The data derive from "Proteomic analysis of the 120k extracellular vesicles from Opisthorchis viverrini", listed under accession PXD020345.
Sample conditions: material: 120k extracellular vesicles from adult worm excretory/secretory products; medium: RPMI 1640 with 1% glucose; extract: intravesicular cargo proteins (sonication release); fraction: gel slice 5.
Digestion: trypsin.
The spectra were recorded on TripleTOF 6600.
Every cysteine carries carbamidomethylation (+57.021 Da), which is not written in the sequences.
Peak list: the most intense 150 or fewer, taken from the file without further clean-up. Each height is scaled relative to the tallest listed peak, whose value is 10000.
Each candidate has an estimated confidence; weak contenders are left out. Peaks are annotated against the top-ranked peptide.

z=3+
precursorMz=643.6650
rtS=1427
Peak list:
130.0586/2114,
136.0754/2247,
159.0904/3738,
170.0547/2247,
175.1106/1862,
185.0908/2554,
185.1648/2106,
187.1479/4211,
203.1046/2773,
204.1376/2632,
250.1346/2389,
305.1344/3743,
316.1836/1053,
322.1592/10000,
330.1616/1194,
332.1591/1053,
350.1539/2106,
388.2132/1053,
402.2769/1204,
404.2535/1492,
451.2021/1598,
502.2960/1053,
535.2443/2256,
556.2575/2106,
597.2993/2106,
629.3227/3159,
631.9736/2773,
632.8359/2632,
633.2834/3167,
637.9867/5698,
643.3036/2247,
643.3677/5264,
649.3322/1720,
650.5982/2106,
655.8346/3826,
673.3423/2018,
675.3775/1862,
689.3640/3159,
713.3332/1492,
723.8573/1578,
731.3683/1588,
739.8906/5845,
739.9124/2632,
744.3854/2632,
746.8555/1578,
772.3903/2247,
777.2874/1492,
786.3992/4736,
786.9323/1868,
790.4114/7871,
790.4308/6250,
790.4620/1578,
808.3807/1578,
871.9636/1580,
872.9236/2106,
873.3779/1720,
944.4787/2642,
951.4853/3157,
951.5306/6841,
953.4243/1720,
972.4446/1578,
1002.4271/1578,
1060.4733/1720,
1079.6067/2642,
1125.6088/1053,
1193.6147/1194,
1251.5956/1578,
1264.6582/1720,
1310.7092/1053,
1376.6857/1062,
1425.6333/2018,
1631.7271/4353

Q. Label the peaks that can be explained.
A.
y2 +GK: 204.1376
y4 +VV: 402.2769
y9: 951.5306
y10 +Q: 1079.6067
y11 +N: 1193.6147
y11^2: 597.2993
y12 +A: 1264.6582
y12^2: 632.8359
y13^2 +I: 689.3640
y14^2 +T: 739.9124
y15^2 +T: 790.4308
y16^2 +Y: 871.9636
b2 +WY: 350.1539
b3 +T: 451.2021
y14-17^2: 731.3683
a2: 322.1592
p-17^3: 637.9867
int TTI: 316.1836
int PHVSEV: 649.3322
imm Y: 136.0754
imm W: 159.0904

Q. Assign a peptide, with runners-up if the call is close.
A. WYTTIANQPHVSEVVGK, probability 99%